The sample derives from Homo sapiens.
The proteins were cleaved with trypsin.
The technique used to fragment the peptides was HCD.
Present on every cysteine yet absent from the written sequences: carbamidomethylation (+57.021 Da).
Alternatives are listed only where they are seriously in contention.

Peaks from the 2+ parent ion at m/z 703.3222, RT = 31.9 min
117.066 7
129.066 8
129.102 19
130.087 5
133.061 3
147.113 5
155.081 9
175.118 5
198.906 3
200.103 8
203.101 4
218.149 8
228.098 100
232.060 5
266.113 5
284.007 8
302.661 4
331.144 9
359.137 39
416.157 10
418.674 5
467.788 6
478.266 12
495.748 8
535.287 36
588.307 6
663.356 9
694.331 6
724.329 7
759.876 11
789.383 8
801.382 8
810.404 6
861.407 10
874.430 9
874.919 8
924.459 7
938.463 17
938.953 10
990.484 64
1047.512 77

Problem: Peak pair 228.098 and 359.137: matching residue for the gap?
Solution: Taking the difference yields 131.039, in agreement with methionine (M), residue mass 131.040.

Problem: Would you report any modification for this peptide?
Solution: Yes. Mods: acetylation on the N-terminus.

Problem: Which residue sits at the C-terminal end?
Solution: K, that is, lysine.

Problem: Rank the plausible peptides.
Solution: [Acetyl]-GQMGPTEQGPYAK
Confidence: 0.99

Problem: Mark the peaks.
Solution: y1 at 147.11, y2 at 218.15, y4 at 478.27, y5 at 535.29, y6 at 663.36, y9 at 990.48, y9^2 at 495.75, y10 at 1047.51, b2 at 228.10, b3 at 359.14, b4 at 416.16, y1-H2O at 129.10, y1-NH3 at 130.09, a2 at 200.10, a3 at 331.14, int GP at 155.08